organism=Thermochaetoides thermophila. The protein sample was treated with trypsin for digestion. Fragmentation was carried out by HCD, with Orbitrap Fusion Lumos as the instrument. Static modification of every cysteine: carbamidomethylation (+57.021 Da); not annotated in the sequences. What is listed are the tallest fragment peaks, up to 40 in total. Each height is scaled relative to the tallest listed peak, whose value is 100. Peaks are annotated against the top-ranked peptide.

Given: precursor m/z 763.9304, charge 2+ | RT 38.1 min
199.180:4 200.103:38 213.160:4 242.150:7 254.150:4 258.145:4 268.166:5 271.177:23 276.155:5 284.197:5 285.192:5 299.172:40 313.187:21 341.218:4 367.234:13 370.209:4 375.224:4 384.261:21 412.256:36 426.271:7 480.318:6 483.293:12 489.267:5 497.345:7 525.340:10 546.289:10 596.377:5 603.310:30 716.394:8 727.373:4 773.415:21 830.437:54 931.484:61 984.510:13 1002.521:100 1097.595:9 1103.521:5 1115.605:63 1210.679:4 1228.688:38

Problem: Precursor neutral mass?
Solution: The value is 1525.846 Da, the product of (m/z − 1.00728) and 2.

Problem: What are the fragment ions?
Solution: 276.155 -> y2 +EK | 375.224 -> y3 +V | 489.267 -> y4 +N | 546.289 -> y5 +G | 603.310 -> y6 +G | 716.394 -> y7 +I | 773.415 -> y8 +G | 830.437 -> y9 +G | 931.484 -> y10 +T | 1002.521 -> y11 +A | 1115.605 -> y12 +I | 1228.688 -> y13 +L | 200.103 -> b3 +GAA | 299.172 -> b4 +V | 412.256 -> b5 +L | 525.340 -> b6 +I | 596.377 -> b7 +A | 258.145 -> y2-H2O | 984.510 -> y11-H2O | 1097.595 -> y12-H2O | 1210.679 -> y13-H2O | 271.177 -> a4 | 384.261 -> a5 | 497.345 -> a6 | 213.160 -> internal-VL | 242.150 -> internal-AAV | 284.197 -> internal-AVL

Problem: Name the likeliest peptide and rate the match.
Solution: GAAVLIATGGIGGNVEK, very high

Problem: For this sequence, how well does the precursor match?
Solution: theoretical_mz=763.9305; error=-0.1 ppm.

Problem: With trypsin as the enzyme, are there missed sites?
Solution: No site was missed.

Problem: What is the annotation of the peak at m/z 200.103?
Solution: m/z 200.103 is identified as b3, representing the first 3 residues (GAA), charge 1+.

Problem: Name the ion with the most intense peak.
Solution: The m/z 1002.521 peak is y11, meaning the last 11 residues (ATGGIGGNVEK), charge 1+.